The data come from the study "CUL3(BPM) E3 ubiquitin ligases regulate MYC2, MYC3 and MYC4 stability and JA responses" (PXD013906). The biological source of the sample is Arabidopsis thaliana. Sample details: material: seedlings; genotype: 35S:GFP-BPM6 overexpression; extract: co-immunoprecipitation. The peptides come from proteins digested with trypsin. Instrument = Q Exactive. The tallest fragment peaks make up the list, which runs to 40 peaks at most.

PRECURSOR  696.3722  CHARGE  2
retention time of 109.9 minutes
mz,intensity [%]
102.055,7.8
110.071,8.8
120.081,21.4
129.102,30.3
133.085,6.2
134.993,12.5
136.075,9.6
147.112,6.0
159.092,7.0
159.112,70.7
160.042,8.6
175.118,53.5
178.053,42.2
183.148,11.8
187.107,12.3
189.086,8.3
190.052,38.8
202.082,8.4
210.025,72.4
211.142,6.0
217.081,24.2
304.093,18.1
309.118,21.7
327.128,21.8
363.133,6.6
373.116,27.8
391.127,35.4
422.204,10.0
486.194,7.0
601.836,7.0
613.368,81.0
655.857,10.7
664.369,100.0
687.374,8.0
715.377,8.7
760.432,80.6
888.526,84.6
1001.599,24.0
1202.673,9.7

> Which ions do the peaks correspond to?
664.37 (precursor-CH4SO 2+), 888.53 (y7), 613.37 (y5), 760.43 (y6), 175.12 (y1), 190.05 (b1), 391.13 (b3), 373.12 (b3-H2O), 1001.60 (y8), 327.13 (b3-CH4SO), 120.08 (imm(F)), 304.09 (b2), 183.15 (int. PI-CO), 1202.67 (y10), 715.38 (b6-CH4SO), 202.08 (int. NS), 486.19 (b4-H2O), 363.13 (a3), 211.14 (int. PI)

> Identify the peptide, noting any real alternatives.
(+42.01)-M(+15.99)NSIKFPILDR (99%)